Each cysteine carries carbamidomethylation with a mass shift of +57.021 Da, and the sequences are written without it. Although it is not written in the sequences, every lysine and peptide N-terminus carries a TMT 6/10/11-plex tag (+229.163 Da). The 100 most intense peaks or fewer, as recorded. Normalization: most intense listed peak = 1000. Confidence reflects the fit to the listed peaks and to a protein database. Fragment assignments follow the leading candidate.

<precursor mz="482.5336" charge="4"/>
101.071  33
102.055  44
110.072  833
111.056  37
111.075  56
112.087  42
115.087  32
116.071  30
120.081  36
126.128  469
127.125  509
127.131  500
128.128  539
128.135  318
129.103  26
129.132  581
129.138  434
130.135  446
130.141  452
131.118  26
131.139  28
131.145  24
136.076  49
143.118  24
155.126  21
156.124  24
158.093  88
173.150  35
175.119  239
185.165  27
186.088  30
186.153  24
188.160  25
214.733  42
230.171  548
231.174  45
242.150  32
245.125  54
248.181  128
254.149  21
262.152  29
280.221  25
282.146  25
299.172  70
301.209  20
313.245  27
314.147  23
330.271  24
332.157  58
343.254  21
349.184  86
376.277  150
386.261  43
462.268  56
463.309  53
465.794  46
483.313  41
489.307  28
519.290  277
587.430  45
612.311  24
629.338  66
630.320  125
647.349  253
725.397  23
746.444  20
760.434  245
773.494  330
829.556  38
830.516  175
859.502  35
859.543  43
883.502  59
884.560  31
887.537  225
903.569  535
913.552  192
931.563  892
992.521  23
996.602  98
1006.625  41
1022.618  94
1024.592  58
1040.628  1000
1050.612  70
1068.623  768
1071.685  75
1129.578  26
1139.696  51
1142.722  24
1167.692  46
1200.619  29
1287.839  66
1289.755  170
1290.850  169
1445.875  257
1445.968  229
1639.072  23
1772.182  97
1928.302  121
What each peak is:
175.119 → y1 +R
262.152 → y2 +S
349.184 → y3 +S
462.268 → y4 +L
519.290 → y5 +G
647.349 → y6 +Q
760.434 → y7 +L
859.502 → y8 +V
301.209 → b1 +A
773.494 → b3 +KD
830.516 → b4 +G
931.563 → b5 +T
1068.623 → b6 +H
1167.692 → b7 +V
158.093 → y1-NH3
245.125 → y2-NH3
332.157 → y3-NH3
629.338 → y6-H2O
630.320 → y6-NH3
913.552 → b5-H2O
1050.612 → b6-H2O
903.569 → a5
1040.628 → a6
1139.696 → a7
186.088 → int. QG
242.150 → int. LQ
299.172 → int. LQG
101.071 → Q immonium
110.072 → H immonium
112.087 → R-NH3 immonium
230.171 → whole tag
126.128 → tag reporter
127.125 → tag reporter
127.131 → tag reporter
128.128 → tag reporter
128.135 → tag reporter
129.132 → tag reporter
129.138 → tag reporter
130.135 → tag reporter
130.141 → tag reporter
131.139 → tag reporter
131.145 → tag reporter
111.075 → H immonium iso1
231.174 → whole tag iso1
Candidate peptides:
1. AKDGTHVLQGLSSR (prob. 99%)
Elemental formula: C77[13C]8H145N23[15N]2O25
Calculated monoisotopic mass: 1926.1053 Da
Error: +0.0 ppm
Backbone bonds with an ion: 12 of 13
Protein match: Ubiquitin thioesterase OTU1 (YOD1, Q5VVQ6)
Location: 53-66
Observed mass: 1926.105 Da
Order not fixed by the main ion series: K2-D3

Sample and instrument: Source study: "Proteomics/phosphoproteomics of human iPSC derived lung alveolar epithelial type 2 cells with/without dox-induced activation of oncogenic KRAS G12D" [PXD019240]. The sample was sourced from Homo sapiens. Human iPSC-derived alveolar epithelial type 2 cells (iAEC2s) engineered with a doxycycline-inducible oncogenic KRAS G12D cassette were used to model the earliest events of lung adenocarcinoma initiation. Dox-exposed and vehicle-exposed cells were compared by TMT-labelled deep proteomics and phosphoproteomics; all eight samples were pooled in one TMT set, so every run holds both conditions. The sample: strain: iPSC line with NKX2-1 GFP and SFTPC tdTomato reporters; material: iPSC-derived alveolar epithelial type 2 cells; genotype: doxycycline-inducible KRAS G12D in AAVS1; extract: whole proteome; tmt mix: doxycycline vs vehicle. Proteolysis: trypsin. Spectrometer: Q Exactive HF-X. Fragment peaks have been charge-reduced to 1+ wherever their charge could be determined.